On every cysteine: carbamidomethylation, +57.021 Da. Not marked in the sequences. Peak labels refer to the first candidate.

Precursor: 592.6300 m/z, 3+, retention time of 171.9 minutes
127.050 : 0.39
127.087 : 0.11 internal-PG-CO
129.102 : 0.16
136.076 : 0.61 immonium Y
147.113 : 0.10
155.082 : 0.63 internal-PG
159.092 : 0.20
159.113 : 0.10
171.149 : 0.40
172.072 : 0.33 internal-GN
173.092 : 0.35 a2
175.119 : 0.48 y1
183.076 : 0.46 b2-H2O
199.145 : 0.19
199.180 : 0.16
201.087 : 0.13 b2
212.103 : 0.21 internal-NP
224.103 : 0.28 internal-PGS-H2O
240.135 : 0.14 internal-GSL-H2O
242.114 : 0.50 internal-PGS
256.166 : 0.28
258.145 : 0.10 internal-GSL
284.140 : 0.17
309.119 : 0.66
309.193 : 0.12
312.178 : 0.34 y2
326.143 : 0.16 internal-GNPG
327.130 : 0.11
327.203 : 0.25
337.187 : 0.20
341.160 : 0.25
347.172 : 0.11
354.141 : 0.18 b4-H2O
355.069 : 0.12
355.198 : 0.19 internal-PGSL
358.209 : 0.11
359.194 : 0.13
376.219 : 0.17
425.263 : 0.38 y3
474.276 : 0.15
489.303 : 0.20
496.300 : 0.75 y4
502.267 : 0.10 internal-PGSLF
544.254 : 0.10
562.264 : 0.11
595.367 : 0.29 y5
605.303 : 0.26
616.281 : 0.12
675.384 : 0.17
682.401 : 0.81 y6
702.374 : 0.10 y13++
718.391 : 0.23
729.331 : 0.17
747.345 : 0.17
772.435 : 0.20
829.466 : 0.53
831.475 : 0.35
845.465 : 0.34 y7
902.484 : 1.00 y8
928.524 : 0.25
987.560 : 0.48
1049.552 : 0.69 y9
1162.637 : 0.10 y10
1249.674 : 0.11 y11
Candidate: EAGNPGSLFGYSVALHR at M+1 - low / EAGN(deam)PGSLFGYSVALHR - low
The 1 Da shift has two readings: isotope or deamidation.
Protein match: Integrin alpha-3 (ITGA3, P26006) | Organism: Homo sapiens | Neutral mass: 1774.868 Da (M+1 peak)

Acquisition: Sample: Homo sapiens. Primary stromal cell lysates mixed with a heavy SILAC spike-in standard, digested, fractionated into about 6 fractions and analysed by LC-MS/MS on a Q Exactive Orbitrap. Conditions of this sample: material: eutopic endometrial stromal cells; method: SILAC spike-in standard, Q Exactive LC-MS/MS. Protein digestion was performed with trypsin. How were the ions fragmented? By HCD.